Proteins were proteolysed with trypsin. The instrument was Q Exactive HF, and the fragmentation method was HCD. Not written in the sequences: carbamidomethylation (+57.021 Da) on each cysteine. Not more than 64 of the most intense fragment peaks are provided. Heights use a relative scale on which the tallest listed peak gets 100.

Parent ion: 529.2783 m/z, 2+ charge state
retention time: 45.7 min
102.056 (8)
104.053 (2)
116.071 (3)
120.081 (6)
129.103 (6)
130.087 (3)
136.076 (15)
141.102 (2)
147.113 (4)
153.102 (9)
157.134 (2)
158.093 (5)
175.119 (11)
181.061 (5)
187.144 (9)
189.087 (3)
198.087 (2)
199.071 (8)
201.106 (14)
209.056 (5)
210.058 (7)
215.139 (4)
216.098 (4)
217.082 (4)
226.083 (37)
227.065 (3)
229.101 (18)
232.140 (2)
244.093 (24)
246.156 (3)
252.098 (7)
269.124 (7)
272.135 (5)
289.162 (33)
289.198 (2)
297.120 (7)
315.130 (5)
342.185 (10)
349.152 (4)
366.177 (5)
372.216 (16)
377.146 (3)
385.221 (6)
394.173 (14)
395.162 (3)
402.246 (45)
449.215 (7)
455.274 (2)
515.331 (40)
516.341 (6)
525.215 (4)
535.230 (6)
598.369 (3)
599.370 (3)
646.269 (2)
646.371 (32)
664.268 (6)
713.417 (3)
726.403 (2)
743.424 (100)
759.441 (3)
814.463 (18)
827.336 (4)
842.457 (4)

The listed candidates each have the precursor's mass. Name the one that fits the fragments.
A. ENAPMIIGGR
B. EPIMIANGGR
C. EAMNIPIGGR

A: ENAPMIIGGR.

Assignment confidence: confident
Identified fragments:
a1 102.056
immonium M 104.053
y1-NH3 158.093
y1 175.119
internal-PM-CO 201.106
a2 216.098
b2-H2O 226.083
b2-NH3 227.065
internal-PM 229.101
y2 232.140
b2 244.093
y3-NH3 272.135
y3 289.162
b3-H2O 297.120
b3 315.130
internal-PMI 342.185
y7++ 372.216
y4-NH3 385.221
b4-H2O 394.173
y4 402.246
y5 515.331
b5-H2O 525.215
y6 646.371
y7-NH3 726.403
y7 743.424
y8 814.463